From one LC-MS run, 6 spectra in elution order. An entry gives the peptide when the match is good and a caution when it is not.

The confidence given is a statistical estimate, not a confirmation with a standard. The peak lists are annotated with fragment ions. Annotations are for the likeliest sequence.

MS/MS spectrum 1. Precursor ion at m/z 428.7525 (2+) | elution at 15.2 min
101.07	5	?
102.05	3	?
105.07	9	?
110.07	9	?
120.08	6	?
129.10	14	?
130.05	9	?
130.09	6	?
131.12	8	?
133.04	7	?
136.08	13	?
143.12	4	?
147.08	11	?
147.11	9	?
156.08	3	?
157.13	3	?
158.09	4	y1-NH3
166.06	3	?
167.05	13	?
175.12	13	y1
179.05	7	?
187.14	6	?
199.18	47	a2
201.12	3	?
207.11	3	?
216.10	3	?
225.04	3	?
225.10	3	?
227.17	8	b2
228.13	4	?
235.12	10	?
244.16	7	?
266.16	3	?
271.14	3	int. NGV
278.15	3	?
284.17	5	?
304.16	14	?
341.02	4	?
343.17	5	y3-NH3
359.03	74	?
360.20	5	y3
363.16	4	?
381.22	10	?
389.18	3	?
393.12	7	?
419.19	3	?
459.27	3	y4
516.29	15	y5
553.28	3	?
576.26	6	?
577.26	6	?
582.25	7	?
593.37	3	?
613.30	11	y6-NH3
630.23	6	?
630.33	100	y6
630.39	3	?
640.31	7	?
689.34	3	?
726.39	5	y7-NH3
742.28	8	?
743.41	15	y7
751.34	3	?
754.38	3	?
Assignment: IINGVNAR, confident, 99%
Calculated mass: 855.4926 Da
Protein match: Chymotrypsinogen A-like (LOC116302839, A0A6P8INZ1)
Location: 38-45
Order not shown by the fragments: N6-A7

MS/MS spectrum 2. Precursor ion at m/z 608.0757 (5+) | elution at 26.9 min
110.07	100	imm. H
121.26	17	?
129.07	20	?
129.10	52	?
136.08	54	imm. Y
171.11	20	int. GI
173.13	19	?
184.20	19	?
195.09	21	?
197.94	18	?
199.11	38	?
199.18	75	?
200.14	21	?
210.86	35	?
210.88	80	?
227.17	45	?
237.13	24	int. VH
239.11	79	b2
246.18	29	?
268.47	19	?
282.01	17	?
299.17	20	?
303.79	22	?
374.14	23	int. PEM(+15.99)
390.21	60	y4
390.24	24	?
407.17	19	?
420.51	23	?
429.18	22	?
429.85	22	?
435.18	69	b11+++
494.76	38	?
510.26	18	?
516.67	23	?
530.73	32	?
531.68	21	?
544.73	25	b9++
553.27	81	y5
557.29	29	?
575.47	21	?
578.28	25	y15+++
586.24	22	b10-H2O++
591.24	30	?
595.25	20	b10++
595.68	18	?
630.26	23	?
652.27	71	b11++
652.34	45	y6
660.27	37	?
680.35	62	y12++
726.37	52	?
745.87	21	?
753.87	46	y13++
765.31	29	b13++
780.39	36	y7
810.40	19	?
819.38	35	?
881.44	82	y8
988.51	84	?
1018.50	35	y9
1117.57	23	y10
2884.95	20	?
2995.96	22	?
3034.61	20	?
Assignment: THC(+57.02)GIHNMHTNPEM(+15.99)LEVHTQVYGTGR via the M+1 peak, leaning, 80%; THC(+57.02)GIHNMHTNP(+15.99)EMLEVHTQVYGTGR via the M+1 peak, doubtful, 15%
Protein match: Uncharacterized protein LOC116290232 (LOC116290232, A0A6P8H9G2)
Location: 151-176

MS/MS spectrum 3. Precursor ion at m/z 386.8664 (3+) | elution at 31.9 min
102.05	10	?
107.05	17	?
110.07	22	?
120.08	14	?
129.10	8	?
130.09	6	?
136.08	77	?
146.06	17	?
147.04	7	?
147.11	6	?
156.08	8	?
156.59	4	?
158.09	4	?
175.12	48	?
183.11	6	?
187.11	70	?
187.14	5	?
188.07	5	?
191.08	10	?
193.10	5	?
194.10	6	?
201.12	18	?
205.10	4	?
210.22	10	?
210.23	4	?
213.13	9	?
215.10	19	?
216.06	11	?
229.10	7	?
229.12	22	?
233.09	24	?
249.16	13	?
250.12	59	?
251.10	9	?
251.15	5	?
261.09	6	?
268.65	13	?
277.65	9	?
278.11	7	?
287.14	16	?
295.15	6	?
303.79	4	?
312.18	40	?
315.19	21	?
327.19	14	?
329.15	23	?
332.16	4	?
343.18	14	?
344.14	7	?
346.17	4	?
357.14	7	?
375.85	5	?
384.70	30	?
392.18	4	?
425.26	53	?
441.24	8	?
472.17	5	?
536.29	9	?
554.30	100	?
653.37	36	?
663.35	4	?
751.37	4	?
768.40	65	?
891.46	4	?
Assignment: not identified

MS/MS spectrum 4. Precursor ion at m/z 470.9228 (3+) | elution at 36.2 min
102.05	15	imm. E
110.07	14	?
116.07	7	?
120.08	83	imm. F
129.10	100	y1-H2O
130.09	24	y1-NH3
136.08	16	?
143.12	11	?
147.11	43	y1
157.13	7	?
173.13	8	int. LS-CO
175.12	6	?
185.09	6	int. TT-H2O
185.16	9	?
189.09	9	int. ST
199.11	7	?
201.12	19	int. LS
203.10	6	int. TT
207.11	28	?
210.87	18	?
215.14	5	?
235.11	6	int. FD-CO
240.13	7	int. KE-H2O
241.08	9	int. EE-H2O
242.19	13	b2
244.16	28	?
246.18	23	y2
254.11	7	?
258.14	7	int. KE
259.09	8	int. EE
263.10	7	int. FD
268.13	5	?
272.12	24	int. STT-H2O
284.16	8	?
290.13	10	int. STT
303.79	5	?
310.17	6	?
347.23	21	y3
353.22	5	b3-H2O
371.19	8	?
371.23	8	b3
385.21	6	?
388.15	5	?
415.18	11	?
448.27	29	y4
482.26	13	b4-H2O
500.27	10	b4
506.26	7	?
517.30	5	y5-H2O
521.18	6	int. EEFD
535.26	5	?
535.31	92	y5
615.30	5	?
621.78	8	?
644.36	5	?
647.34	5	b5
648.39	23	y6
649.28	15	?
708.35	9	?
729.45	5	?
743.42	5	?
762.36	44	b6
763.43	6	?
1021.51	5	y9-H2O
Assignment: LKEEFDLSTTVK via the M+1 peak, confident, 99%
Calculated mass: 1408.7450 Da
Protein match: Coactosin-like protein (LOC116291949, A0A6P8HQV9)
Location: 71-82
Order not shown by the fragments: L1-K2

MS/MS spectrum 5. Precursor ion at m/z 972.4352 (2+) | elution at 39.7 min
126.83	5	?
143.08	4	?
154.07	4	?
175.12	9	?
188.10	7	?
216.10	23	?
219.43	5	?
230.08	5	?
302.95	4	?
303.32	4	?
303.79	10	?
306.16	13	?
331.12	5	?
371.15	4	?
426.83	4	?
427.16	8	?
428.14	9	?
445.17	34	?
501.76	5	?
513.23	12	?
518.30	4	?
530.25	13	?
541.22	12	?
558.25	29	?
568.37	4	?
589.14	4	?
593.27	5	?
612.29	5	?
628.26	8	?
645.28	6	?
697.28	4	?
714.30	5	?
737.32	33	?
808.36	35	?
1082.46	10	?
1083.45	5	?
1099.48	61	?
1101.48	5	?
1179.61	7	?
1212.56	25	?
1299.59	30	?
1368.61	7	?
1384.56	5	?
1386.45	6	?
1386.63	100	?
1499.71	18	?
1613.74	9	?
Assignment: no peptide assigned

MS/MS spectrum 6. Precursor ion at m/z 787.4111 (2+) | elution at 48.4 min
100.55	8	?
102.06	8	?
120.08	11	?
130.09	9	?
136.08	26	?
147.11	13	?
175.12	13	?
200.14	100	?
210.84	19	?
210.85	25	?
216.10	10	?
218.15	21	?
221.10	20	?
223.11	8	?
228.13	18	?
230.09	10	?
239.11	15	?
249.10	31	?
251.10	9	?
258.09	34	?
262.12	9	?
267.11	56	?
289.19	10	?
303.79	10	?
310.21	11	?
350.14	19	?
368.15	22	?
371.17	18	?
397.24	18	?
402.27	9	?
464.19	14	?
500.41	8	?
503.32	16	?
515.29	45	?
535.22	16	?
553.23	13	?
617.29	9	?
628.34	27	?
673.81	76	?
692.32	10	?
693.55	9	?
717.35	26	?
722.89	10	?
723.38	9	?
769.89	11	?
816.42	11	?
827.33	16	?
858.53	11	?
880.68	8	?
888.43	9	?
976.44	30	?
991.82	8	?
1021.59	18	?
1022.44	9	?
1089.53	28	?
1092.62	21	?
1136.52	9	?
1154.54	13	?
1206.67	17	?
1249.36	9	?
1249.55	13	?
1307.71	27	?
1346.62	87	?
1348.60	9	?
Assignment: none found

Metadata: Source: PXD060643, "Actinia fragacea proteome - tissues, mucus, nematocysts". Origin (species): Actinia fragacea. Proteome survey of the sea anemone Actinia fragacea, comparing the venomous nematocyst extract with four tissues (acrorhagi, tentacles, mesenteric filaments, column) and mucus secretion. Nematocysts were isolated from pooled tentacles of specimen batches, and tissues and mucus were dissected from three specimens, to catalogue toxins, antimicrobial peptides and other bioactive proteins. The digesting enzyme was trypsin. The mass spectrometer used was Q Exactive HF, with HCD as the fragmentation method.